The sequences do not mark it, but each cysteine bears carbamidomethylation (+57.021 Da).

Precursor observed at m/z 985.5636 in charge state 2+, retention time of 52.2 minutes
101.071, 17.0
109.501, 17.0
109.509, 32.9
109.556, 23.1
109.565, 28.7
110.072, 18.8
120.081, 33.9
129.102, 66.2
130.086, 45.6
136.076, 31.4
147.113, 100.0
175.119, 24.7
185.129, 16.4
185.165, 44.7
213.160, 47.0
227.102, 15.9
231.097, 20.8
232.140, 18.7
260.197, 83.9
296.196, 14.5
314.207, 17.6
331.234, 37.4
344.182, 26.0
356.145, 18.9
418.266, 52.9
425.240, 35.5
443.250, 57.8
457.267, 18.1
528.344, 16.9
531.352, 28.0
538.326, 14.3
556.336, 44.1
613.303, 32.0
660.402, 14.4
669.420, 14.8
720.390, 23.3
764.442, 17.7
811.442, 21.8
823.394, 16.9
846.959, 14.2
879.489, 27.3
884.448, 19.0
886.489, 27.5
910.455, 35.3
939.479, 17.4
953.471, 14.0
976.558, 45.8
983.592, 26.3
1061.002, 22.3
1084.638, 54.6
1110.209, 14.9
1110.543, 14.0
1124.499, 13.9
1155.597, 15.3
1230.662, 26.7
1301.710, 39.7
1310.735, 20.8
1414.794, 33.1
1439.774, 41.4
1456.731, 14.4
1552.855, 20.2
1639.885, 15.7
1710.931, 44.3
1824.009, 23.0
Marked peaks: 129.102 y1-H2O | 130.086 y1-NH3 | 147.113 y1 | 185.129 internal IA | 185.165 a2 | 213.160 b2 | 227.102 internal PE | 231.097 internal TE | 260.197 y2 | 296.196 b3-H2O | 314.207 b3 | 331.234 y3 | 344.182 internal LTE | 356.145 internal PEE | 418.266 y4 | 425.240 b4-H2O | 443.250 b4 | 457.267 internal LTEI | 531.352 y5 | 538.326 b5-H2O | 556.336 b5 | 660.402 y6 | 669.420 b6 | 720.390 b13^2+ | 764.442 y14^2+ | 811.442 b15-H2O^2+ | 846.959 b16-H2O^2+ | 879.489 y16^2+ | 886.489 y8 | 976.558 precursor-H2O^2+ | 983.592 b9 | 1084.638 b10 | 1230.662 y11 | 1301.710 y12 | 1310.735 b12 | 1414.794 y13 | 1439.774 b13 | 1552.855 b14 | 1639.885 b15 | 1710.931 b16 | 1824.009 b17
Possible identities:
1) VLTEIIASRTPEELSAIK: confident, 99%
Modified residues: none
Monoisotopic mass: 1969.1096 Da
Matched intensity: 73%
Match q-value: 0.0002
Protein: Annexin A5 (Anxa5, P48036)
Residues: 107-124
Order not fixed by the main ion series: V1-L2, S8-R9, P11-E12

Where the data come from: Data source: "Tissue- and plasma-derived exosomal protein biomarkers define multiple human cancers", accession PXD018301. The study covers Homo sapiens and Mus musculus. Recorded for this sample: strain: 4T1 (breast cancer cell line); material: exosomes from cell culture supernatant; extract: sequential ultracentrifugation, tryptic digest. Digestion protease: trypsin. The spectra were recorded with HCD fragmentation.